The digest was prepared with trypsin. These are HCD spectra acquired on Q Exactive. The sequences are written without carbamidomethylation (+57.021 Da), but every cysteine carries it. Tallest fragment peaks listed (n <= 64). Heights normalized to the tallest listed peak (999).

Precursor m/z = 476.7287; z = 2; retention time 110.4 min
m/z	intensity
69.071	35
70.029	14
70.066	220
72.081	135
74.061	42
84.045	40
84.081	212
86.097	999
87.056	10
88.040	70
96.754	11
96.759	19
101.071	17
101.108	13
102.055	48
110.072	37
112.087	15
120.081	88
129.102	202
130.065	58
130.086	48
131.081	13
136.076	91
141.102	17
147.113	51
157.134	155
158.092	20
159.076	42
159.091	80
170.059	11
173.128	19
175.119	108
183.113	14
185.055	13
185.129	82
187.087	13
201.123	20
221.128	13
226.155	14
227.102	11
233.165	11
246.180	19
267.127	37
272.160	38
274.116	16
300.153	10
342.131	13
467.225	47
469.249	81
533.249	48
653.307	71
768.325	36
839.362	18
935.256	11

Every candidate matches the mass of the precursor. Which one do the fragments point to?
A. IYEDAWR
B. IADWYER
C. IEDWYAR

The answer is B, IADWYER.

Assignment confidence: 98%
Identified fragments:
84.045  imm. E-H2O
86.097  imm. L/I
88.040  imm. D
102.055  imm. E
112.087  imm. R-NH3
136.076  imm. Y
157.134  a2
158.092  y1-NH3
159.091  imm. W
175.119  y1
185.129  b2
272.160  a3
300.153  b3
467.225  y3
653.307  y4
768.325  y5
839.362  y6